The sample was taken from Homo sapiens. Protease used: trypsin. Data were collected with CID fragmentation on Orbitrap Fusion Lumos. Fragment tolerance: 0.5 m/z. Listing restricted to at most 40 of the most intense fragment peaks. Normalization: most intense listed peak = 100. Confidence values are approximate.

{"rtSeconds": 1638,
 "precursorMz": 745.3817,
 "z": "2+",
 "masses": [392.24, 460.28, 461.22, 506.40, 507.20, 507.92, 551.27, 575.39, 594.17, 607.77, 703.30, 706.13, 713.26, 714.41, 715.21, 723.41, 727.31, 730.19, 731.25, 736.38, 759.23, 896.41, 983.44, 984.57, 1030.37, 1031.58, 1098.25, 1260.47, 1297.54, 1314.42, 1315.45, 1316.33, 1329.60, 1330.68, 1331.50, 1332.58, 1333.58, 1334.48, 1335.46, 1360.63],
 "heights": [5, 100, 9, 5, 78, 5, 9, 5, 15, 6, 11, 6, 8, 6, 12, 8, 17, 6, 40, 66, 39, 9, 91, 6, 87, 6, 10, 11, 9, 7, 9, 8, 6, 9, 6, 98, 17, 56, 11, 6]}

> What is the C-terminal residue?
R, arginine.

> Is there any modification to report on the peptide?
Yep: a TMTpro tag on the N-terminus.

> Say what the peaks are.
- y4, 460.28
- y5 +D, 575.39
- y7 +PS, 759.23
- y8 +H, 896.41
- y9 +S, 983.44
- y10 +D, 1098.25
- b1 +[TMTpro]-S, 392.24
- b2 +D, 507.20
- b3 +S, 594.17
- b4 +H, 731.25
- b7 +PSD, 1030.37
- b8^2 +A, 551.27
- b9^2 +L, 607.77
- b10 +T, 1315.45
- b4-H2O, 713.26
- b10-H2O, 1297.54
- a4, 703.30
- parent-H2O^2, 736.38
- y4+i, 461.22
- y9+i, 984.57
- b10+i, 1316.33

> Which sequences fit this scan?
[TMTpro]-SDSHPSDALTR, 99%

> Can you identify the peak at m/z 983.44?
m/z 983.44 is assigned as y9, that is, the last 9 residues (SHPSDALTR), charge 1+.

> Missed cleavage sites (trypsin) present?
No site was missed.